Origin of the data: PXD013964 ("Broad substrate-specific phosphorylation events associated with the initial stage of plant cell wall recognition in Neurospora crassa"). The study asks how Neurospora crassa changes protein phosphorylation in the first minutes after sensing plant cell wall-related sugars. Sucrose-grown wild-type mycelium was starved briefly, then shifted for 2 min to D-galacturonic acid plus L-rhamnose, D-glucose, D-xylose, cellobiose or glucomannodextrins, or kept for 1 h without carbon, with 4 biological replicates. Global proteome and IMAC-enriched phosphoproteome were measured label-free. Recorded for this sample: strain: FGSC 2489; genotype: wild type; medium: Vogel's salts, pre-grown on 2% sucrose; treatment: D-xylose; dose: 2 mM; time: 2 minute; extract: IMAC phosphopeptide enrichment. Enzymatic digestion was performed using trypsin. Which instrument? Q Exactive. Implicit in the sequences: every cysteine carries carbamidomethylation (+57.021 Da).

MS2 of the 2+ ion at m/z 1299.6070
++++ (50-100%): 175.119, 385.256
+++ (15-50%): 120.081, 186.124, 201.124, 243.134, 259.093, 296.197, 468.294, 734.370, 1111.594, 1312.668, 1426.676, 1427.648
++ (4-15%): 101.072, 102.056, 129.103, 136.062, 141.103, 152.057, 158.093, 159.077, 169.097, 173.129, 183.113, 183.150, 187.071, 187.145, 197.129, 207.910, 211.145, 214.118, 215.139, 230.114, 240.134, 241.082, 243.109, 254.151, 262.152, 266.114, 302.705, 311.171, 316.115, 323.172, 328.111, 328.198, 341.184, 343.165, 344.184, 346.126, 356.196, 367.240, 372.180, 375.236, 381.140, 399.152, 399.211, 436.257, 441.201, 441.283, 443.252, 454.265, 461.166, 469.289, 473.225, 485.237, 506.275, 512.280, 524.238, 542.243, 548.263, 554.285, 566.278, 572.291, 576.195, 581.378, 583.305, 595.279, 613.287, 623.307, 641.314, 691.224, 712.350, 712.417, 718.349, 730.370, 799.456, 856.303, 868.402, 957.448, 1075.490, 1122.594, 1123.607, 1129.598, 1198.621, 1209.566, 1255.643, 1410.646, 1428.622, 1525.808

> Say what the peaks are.
102.056 = Imm-E | 158.093 = y1-NH3 | 173.129 = a2 | 175.119 = y1 | 183.113 = b2-H2O | 201.124 = b2 | 296.197 = b3-H2O | 344.184 = internal-TIE | 346.126 = internal-EES | 372.180 = internal-IEE | 385.256 = y3 | 443.252 = b4 | 468.294 = y4-H3PO4 | 473.225 = internal-TIEE | 548.263 = y4-H2O | 554.285 = b5-H2O | 566.278 = y4 | 572.291 = b5 | 581.378 = y5-H3PO4 | 641.314 = b6-H2O | 712.350 = b7-H2O | 712.417 = y6-H3PO4 | 730.370 = b7 | 799.456 = y7-H3PO4 | 957.448 = b10-H2O | 1111.594 = y10-H3PO4 | 1198.621 = y11-H3PO4 | 1209.566 = y10 | 1255.643 = y12-H3PO4 | 1312.668 = y13-H3PO4 | 1410.646 = y13 | 1525.808 = y15-H3PO4

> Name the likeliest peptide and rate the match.
VTIEESASSAVNGGSPTNSMLT(+79.97)PIR
Est. probability: 99%
Also possible: -